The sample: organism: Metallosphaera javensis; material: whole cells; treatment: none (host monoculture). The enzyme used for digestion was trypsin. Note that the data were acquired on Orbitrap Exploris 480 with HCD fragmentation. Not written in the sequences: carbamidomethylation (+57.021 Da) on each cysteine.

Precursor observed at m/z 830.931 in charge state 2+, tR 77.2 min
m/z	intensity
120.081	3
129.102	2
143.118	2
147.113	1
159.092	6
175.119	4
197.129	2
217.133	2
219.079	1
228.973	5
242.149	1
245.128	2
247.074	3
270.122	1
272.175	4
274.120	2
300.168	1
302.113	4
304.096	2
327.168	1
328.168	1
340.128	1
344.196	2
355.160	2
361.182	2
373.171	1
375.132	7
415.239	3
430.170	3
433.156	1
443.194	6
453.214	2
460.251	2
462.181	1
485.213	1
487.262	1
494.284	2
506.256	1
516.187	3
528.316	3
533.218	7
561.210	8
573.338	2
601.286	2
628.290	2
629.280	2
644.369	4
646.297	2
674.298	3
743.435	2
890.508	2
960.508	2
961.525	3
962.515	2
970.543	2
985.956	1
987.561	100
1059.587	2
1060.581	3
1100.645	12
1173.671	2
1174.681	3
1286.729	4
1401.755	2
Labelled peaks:
imm(F) 120.081
imm(W) 159.092
internal PF-CO 217.133
internal MD-CO 219.079
internal IAG 242.149
internal PF 245.128
internal MD 247.074
internal WI-CO 272.175
internal DW-CO 274.120
internal WI 300.168
internal DW 302.113
internal GMD 304.096
internal PFV 344.196
b4 375.132
internal MDW 433.156
y4 460.251
y9^2 494.284
internal PFVAI 528.316
a5 533.218
b5 561.210
y5 573.338
y6 644.369
a6 646.297
b6 674.298
y7 743.435
y8 890.508
y9-NH3 970.543
y9 987.561
y10 1100.645
y11 1286.729
y12 1401.755
Rank 1: AGMDWIPFVAIAGE(me)R(me)
Conf.: strong, 85%
Alternative assignments: something else (very weak, 15%)
Calculated mass: 1659.8443 Da | Bonds covered: 9 of 14 | Order not shown by the fragments: A1-M3, A12-R15